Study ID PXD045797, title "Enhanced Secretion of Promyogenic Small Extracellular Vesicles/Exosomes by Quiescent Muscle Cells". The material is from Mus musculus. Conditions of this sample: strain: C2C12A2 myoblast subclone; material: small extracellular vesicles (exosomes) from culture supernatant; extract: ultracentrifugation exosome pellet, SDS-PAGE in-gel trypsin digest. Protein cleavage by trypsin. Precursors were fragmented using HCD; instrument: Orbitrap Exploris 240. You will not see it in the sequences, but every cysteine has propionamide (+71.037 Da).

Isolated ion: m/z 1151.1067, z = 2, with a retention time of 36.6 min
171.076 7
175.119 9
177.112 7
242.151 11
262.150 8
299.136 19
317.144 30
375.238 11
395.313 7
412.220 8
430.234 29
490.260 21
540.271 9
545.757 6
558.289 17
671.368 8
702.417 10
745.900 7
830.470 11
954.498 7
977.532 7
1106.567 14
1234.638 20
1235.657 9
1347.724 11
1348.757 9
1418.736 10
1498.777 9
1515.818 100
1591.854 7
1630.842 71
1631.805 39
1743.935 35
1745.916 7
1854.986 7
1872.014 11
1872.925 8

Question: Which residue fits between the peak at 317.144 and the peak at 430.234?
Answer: The step is 113.090; leucine or isoleucine (L/I) has residue mass 113.084 and matches it.

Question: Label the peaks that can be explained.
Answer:
- 1515.818: y13
- 1630.842: y14
- 1743.935: y15
- 317.144: b3
- 430.234: b4
- 490.260: y4
- 1234.638: y10
- 299.136: b3-H2O
- 558.289: b5
- 1106.567: y9
- 375.238: y3
- 1872.014: y16
- 242.151: int QL
- 830.470: y7
- 1347.724: y11
- 1418.736: y12
- 702.417: y6
- 1498.777: y13-NH3
- 175.119: y1
- 540.271: b5-H2O
- 412.220: b4-H2O
- 262.150: y2
- 671.368: b6
- 954.498: b9
- 1854.986: y16-NH3
- 171.076: b2-H2O
- 977.532: y8

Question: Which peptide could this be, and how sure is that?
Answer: STQLQIDPALQEFQLVDLSR - 0.99

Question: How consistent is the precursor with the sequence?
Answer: The m/z should be 1151.1079 in theory, so the error is -1.0 ppm.

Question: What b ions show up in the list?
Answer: b3, b4, b5, b6 and b9.